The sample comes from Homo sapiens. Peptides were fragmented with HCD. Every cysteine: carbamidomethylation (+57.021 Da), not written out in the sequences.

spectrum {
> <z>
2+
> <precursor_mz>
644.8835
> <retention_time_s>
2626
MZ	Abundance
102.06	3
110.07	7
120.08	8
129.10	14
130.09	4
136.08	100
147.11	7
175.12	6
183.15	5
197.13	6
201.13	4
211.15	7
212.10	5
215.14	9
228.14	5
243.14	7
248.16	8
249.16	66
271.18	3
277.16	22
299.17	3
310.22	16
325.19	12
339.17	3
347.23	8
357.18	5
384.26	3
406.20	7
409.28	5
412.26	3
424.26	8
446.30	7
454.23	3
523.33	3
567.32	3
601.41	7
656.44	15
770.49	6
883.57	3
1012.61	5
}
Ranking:
- YLEINPLVVTK (firm)
Mods: none | Molecular formula: C61H101N13O17 | Error: +6.7 ppm | Explained intensity: 87% | Bond coverage: 8 of 10
Assignments: 102.06 (E immonium), 129.10 (y1-H2O), 130.09 (y1-NH3), 136.08 (Y immonium), 147.11 (y1), 183.15 (int(PL-CO)), 201.13 (int(VT)), 211.15 (int(PL)), 212.10 (int(NP)), 215.14 (int(LE-CO)), 228.14 (int(IN)), 243.14 (int(LE)), 248.16 (y2), 249.16 (a2), 277.16 (b2), 310.22 (int(PLV)), 325.19 (int(INP)), 339.17 (int(EIN-H2O)), 347.23 (y3), 357.18 (int(EIN)), 406.20 (b3), 409.28 (int(PLVV)), 424.26 (int(NPLV)), 446.30 (y4), 454.23 (int(EINP)), 656.44 (y6), 770.49 (y7), 883.57 (y8), 1012.61 (y9)